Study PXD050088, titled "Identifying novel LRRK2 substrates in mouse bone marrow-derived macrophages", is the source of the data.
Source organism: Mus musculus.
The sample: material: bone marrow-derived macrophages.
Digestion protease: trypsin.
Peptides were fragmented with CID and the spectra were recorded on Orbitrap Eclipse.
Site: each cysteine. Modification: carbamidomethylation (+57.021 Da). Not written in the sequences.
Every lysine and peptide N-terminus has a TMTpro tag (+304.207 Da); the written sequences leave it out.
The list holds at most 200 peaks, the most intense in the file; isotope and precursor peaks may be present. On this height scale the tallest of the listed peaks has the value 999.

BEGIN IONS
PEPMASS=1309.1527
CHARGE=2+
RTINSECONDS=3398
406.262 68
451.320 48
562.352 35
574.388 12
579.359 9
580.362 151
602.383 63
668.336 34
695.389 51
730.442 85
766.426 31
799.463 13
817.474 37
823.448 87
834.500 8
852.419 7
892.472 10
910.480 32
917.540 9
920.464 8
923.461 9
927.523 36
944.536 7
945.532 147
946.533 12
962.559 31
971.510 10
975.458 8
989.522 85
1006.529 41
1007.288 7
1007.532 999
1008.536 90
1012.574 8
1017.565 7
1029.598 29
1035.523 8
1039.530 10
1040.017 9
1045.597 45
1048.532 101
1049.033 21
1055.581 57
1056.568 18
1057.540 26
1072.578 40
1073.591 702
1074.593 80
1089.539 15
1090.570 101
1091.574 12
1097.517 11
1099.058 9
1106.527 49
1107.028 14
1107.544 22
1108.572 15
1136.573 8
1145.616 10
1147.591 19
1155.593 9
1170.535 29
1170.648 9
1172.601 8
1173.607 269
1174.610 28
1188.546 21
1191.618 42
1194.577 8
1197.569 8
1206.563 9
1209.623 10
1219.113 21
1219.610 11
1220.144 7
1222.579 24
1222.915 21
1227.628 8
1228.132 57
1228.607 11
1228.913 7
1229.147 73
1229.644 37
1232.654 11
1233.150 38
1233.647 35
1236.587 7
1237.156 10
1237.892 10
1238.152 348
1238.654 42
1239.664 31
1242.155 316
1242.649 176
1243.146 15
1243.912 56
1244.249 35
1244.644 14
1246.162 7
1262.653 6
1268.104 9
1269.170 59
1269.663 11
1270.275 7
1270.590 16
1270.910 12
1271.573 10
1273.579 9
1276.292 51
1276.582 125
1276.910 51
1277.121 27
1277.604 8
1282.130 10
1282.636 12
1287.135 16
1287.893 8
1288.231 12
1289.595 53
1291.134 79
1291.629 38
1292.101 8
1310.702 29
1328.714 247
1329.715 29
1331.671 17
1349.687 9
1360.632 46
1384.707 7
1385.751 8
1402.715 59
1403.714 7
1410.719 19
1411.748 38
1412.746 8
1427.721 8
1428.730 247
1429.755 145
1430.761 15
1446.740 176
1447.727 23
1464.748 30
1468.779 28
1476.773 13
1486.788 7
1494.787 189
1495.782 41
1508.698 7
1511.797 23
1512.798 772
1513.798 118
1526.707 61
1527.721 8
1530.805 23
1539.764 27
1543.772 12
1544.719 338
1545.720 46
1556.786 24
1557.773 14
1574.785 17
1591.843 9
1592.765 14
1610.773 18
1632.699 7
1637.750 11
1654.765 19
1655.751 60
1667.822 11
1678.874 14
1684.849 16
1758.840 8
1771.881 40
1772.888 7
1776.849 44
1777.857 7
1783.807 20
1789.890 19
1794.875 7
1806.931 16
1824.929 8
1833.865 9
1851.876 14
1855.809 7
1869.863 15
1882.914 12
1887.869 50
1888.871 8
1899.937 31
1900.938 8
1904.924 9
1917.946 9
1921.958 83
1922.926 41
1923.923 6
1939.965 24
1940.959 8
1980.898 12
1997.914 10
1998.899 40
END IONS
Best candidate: TPVQSQQPSATT(+79.97)PSGADEK
Estimated confidence: confident, 99%
Precursor error: -0.8 ppm
Intensity explained: 60%
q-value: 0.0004
Protein: 26S proteasome non-ATPase regulatory subunit 2 (Psmd2, Q8VDM4)
Location: 9-27
Neutral mass: 2616.291 Da
Fragment ions: 451.320 = y_1 +K, 580.362 = y_2 +E, 695.389 = y_3 +D, 766.426 = y_4 +A, 823.448 = y_5 +G, 910.480 = y_6 +S, 1007.532 = y_7 +P, 1188.546 = y_8 +T(+79.97), 1289.595 = y_9 +T, 1360.632 = y_10 +A, 1544.719 = y_12 +PS, 1887.869 = y_15 +SQQ, 1106.527 = y_18^2 +PVQ, 406.262 = b_1 +T, 602.383 = b_3 +PV, 730.442 = b_4 +Q, 817.474 = b_5 +S, 945.532 = b_6 +Q, 1073.591 = b_7 +Q, 1170.648 = b_8 +P, 1328.714 = b_10 +SA, 1429.755 = b_11 +T, 1610.773 = b_12 +T(+79.97), 1851.876 = b_15 +PSG, 1922.926 = b_16 +A, 562.352 = y_2-18, 892.472 = y_6-18, 989.522 = y_7-18, 1090.570 = y_8-98, 1170.535 = y_8-18, 1191.618 = y_9-98, 1271.573 = y_9-18, 1262.653 = y_10-98, 1349.687 = y_11-98, 1446.740 = y_12-98, 1526.707 = y_12-18, 1574.785 = y_13-98, 1654.765 = y_13-18, 1655.751 = y_13-17, 1783.807 = y_14-17, 1789.890 = y_15-98, 1869.863 = y_15-18, 1917.946 = y_16-98, 1997.914 = y_16-18, 1998.899 = y_16-17, 1057.540 = y_18-98^2, 1097.517 = y_18-18^2, 799.463 = b_5-18, 927.523 = b_6-18, 1055.581 = b_7-18, 1056.568 = b_7-17, 1411.748 = b_11-18, 1512.798 = b_12-98, 1592.765 = b_12-18, 1776.849 = b_14-18, 1833.865 = b_15-18, 1824.929 = b_16-98, 1904.924 = b_16-18, 1939.965 = b_17-98, 574.388 = a_3, 917.540 = a_6, 1045.597 = a_7, 668.336 = internal PVQSQQ, 946.533 = b_6 isotope, 1008.536 = y_7 isotope, 1074.593 = b_7 isotope, 1091.574 = y_8-98 isotope, 1107.028 = y_18^2 isotope, 1329.715 = b_10 isotope, 1412.746 = b_11-18 isotope, 1430.761 = b_11 isotope, 1513.798 = b_12-98 isotope, 1527.721 = y_12-18 isotope, 1545.720 = y_12 isotope, 1777.857 = b_14-18 isotope, 1888.871 = y_15 isotope, 1923.923 = b_16 isotope, 1940.959 = b_17-98 isotope